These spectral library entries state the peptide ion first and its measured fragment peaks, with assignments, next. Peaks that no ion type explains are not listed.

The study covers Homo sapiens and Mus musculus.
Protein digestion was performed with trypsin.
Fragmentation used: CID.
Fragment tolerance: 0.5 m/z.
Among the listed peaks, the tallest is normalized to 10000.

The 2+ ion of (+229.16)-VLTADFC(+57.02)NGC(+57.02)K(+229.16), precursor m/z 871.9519
329.23 <2424> <b1>
376.26 <974> <y1>
442.21 <1600> <b2>
515.21 <913> <a3>
543.42 <2150> <b3>
729.45 <9775> <b5>
730.34 <972> <b5 isotope>
863.18 <7056> <prec-H2O++>
1014.41 <10000> <y6>
1015.37 <2690> <y6 isotope>
1129.52 <3086> <y7>
1301.35 <3979> <y9>
1302.43 <1895> <y9 isotope>
1349.69 <919> <b10-H2O>
1414.41 <4673> <y10>
1415.57 <932> <y10 isotope>
Estimated confidence: 0.99

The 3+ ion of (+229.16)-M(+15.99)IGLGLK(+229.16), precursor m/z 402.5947
245.15 <1288> <y2++>
273.78 <3536> <y3++>
376.20 <10000> <y1>
396.59 <3820> <prec-H2O+++>
471.24 <1915> <y2-H2O>
472.35 <415> <y2-H2O isotope>
489.33 <1549> <y2>
546.28 <3265> <y3>
660.33 <5842> <b4>
661.41 <1244> <b4 isotope>
Estimated confidence: 0.99

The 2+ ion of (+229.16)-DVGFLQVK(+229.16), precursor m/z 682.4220
345.19 <6920> <b1>
376.19 <7074> <y1>
416.20 <3049> <a2>
444.13 <3523> <b2>
475.38 <3391> <y2>
603.43 <9567> <y3>
648.34 <4560> <b4>
673.24 <10000> <prec-H2O++>
716.31 <1631> <y4>
761.38 <9368> <b5>
889.43 <2847> <b6>
920.63 <4797> <y6>
1019.61 <3307> <y7>
Estimated confidence: 0.99

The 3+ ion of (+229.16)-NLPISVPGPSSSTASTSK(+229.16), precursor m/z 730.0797
376.21 <2067> <y1>
377.32 <255> <y1 isotope>
463.11 <1720> <y2>
564.34 <522> <y3>
650.32 <555> <b4-NH3>
651.34 <966> <y4>
667.40 <639> <b4>
668.49 <2820> <y12++>
718.17 <10000> <y13++>
754.56 <249> <b5>
760.44 <1594> <b14-H2O++>
769.44 <806> <b14++>
812.92 <540> <b15++>
823.49 <224> <y6>
853.45 <3777> <b6>
863.51 <289> <b16++>
898.37 <1794> <b17-H2O++ or b17-NH3++>
907.18 <1098> <b17++>
Estimated confidence: 0.99